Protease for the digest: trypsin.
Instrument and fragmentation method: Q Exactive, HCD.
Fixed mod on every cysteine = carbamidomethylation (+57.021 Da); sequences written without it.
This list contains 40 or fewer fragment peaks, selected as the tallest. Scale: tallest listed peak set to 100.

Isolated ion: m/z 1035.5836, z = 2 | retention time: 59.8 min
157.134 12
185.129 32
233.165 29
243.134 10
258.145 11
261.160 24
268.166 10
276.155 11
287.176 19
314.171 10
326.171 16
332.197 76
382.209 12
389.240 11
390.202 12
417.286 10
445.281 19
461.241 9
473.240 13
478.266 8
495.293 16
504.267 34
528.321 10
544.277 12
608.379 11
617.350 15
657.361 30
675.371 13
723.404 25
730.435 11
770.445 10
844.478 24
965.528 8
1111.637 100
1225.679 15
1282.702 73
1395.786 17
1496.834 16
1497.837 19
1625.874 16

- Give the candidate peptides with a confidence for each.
  AIFIETIGNPGINLIDIEK, 99%

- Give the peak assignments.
  1111.637 -> y10; 332.197 -> b3; 1282.702 -> y12; 504.267 -> y4; 185.129 -> b2; 657.361 -> b6-H2O; 233.165 -> internal-IF-CO; 844.478 -> y7; 261.160 -> internal-IF; 1497.837 -> y14 isotope; 445.281 -> b4; 1395.786 -> y13; 1625.874 -> y15; 1496.834 -> y14; 495.293 -> internal-PGINL; 1225.679 -> y11; 617.350 -> y5; 675.371 -> b6; 157.134 -> a2; 382.209 -> internal-IGNP; 390.202 -> internal-FIE; 258.145 -> y2-H2O; 276.155 -> y2; 608.379 -> internal-PGINLI; 389.240 -> y3; 730.435 -> y6; 268.166 -> internal-PGI; 770.445 -> b7-H2O; 417.286 -> a4; 243.134 -> internal-IE

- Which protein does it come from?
  Methionine gamma-lyase MdeA (mdeA, L7VPS5, Thermoclostridium stercorarium), residues 167 to 185.

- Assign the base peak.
  Ion: y10. m/z: 1111.637. Corresponds to the last 10 residues (PGINLIDIEK), charge 1+.